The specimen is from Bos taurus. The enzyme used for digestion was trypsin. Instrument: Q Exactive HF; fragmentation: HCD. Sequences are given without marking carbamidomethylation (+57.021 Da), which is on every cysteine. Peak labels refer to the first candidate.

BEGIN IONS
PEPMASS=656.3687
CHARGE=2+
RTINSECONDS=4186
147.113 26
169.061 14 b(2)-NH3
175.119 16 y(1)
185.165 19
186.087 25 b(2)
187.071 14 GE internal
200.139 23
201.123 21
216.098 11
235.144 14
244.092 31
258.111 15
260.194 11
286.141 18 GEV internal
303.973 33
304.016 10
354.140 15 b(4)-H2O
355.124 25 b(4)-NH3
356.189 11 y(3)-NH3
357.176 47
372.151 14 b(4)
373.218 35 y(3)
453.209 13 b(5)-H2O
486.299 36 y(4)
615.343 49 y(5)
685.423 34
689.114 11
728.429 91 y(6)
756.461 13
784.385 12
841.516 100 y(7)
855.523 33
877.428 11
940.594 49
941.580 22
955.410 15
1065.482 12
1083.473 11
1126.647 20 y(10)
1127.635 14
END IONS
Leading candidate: ANGEVIIEIPTR 99%
Mods: none
Elemental formula: C57H98N16O19
Precursor error: +2.6 ppm
Matched intensity: 50%
Source protein: Neuroendocrine convertase 1 (PCSK1, Q9GLR1)
Organism: Bos taurus
Neutral mass: 1310.723 Da
Stretches of unproven order: A1-N2, G3-E4, P10-T11
Further peaks fit a co-eluting peptide: NELVVAPAGVTLK/2 at m/z 655.89, with y(1) 147.113, b(2) 244.092, y(2) 260.194, b(3) 357.176, y(7) 685.423, y(8) 756.461, y(9) 855.523